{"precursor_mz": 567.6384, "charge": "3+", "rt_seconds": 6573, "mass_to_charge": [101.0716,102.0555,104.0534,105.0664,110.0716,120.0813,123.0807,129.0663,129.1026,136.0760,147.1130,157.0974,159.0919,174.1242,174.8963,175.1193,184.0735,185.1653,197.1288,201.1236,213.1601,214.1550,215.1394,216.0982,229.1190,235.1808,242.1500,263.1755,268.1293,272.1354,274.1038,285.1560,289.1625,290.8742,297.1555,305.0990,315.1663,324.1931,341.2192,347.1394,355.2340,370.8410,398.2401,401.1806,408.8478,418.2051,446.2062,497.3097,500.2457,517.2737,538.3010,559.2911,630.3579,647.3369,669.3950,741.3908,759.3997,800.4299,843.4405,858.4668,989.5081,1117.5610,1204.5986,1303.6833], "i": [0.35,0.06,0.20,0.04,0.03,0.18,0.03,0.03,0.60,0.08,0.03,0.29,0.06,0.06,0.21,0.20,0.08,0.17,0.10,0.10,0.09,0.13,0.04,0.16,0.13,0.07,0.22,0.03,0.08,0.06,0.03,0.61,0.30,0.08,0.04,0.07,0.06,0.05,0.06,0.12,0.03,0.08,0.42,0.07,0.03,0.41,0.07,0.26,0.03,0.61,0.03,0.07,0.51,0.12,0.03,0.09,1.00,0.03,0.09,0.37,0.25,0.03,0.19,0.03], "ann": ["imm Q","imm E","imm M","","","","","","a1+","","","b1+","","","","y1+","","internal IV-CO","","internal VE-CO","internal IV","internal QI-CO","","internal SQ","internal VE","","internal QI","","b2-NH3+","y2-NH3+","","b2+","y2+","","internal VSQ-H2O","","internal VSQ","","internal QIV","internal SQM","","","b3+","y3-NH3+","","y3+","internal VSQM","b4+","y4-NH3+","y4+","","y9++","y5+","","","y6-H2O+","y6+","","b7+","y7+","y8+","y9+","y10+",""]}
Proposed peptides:
1. [Carbamyl]-IQIVSQMVELVENR [near certain, 99%]
Mods: carbamylation on the N-terminus; Molecular formula: C72H125N21O24S; Share of listed intensity explained: 83%; Species: Homo sapiens; Measured neutral mass: 1699.893 Da

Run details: The biological material was derived from Homo sapiens. Conditions of this sample: material: bladder tissue; method: LC-MS/MS, Q Exactive HF. Peptides were generated by digestion with trypsin. Tandem mass spectra were obtained by HCD.